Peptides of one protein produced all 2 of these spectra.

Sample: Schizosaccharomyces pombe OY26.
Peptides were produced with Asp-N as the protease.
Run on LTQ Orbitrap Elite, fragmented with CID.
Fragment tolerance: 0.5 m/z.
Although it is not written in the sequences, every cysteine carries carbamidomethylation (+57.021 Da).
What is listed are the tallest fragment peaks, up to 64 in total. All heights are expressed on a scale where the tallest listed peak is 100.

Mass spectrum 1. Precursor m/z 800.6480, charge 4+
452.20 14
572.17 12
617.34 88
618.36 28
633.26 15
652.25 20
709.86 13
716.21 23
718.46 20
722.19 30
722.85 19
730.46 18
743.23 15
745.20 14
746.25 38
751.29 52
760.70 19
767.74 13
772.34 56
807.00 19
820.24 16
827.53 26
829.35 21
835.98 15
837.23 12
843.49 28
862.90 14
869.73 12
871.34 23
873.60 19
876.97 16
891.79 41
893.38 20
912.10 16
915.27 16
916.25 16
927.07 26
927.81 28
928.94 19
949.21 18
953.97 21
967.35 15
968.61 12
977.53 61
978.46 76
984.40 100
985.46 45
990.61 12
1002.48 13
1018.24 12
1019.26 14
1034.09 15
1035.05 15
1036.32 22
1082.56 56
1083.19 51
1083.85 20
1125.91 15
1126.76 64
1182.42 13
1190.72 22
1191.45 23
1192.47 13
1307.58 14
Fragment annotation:
| m/z | ion |
|---|---|
| 633.26 | y5+ |
| 746.25 | y6+ |
| 891.79 | y14++ |
| 927.07 | y15++ |
| 977.53 | y16++ |
| 652.25 | y16+++ |
| 1034.09 | y17++ |
| 1082.56 | y18++ |
| 722.19 | y18+++ |
| 751.29 | y19+++ |
| 1190.72 | y20++ |
| 572.17 | b5+ |
| 820.24 | b7+ |
| 949.21 | b8+ |
| 1036.32 | b9+ |
| 709.86 | b13++ |
Shortlist:
1. DPEDDTFESPITAEYLKFLNKITREEV	99%

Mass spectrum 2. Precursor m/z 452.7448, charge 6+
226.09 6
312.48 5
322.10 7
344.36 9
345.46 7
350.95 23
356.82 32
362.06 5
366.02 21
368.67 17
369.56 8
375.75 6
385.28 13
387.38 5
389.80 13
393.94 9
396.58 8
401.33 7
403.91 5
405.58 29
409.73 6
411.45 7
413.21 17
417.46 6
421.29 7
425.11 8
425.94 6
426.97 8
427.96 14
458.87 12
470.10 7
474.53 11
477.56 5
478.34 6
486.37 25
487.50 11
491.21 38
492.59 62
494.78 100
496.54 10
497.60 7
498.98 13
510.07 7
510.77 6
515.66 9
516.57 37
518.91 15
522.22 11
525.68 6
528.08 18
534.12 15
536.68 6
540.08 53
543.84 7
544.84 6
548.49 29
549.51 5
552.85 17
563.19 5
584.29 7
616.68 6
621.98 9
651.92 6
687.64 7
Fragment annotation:
| m/z | ion |
|---|---|
| 458.87 | y12+++ |
| 492.59 | y13+++ |
| 540.08 | y15+++ |
| 548.49 | b9++ |
| 385.28 | y3-NH3+ |
Shortlist:
1. DKTTVRCPHAATAAKMAERITRAR	99%

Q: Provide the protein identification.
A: Chorismate synthase (SPCC1223.14, O74413).

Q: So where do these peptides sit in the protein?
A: DPEDDTFESPITAEYLKFLNKITREEV (175-201), DKTTVRCPHAATAAKMAERITRAR (202-225).

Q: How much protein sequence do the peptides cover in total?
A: 13% of the protein: 51 of 395 residues.